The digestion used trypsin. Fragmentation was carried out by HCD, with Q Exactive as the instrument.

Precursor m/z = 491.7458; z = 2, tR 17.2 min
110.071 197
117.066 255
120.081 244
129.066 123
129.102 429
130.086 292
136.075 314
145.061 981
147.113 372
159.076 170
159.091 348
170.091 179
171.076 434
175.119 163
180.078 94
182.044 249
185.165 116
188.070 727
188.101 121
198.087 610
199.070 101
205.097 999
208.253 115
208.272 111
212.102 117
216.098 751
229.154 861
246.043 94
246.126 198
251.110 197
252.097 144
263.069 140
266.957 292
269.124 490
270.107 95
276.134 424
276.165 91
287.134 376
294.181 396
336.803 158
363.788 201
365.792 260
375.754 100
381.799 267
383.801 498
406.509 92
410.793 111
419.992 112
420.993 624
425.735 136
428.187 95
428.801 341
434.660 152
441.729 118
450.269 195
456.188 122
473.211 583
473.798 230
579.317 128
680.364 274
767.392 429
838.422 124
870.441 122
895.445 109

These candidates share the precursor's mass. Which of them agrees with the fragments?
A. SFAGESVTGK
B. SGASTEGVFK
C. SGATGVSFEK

Candidate B. b and y ion matches: 2 for A, 10 for B and 6 for C.

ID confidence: very high
Fragment ions:
147.113: y1
294.181: y2
450.269: y4
579.317: y5
680.364: y6
767.392: y7
838.422: y8
895.445: y9
145.061: b2
216.098: b3
129.102: y1-H2O
130.086: y1-NH3
198.087: b3-H2O
117.066: a2
188.101: a3
120.081: imm(F)